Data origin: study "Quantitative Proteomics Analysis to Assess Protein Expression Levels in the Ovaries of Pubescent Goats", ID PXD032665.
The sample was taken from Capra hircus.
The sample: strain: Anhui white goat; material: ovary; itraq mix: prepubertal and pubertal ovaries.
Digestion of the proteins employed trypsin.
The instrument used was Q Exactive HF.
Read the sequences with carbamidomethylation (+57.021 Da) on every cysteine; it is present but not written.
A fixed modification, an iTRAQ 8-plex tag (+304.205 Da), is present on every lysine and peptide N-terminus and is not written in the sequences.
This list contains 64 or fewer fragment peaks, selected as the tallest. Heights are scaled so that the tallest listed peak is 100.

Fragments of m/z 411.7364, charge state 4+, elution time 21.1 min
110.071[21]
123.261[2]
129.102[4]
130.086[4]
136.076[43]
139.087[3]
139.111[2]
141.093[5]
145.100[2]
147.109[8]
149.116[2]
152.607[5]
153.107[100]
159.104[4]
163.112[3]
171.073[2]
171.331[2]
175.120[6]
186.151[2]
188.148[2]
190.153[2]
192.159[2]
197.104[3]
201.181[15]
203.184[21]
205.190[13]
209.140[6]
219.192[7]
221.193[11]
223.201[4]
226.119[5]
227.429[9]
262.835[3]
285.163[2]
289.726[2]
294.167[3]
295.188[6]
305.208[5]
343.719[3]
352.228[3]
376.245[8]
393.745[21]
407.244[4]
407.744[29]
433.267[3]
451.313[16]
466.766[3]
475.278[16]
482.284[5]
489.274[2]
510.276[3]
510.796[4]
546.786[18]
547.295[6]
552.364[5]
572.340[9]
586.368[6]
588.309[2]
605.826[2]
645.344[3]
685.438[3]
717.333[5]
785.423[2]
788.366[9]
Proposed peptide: AGRPQYDTK (confident, 99%)
Mods: only the fixed ones
Formula: C58[13C]14H118N20[15N]2O21
Calculated mass: 1642.9252 Da
Share of listed intensity explained: 27%
Cleavages seen: 8 of 8
Observed mass: 1642.916 Da
Order not fixed by the main ion series: none
Interpreted peaks:
y1 451.31
y2 552.36
b1 376.25
b2 433.27
b3++ 295.19
b4++ 343.72
b5++ 407.74
b6++ 489.27
b7++ 546.79
b3-NH3 572.34
b8-H2O++ 588.31
immonium Y 136.08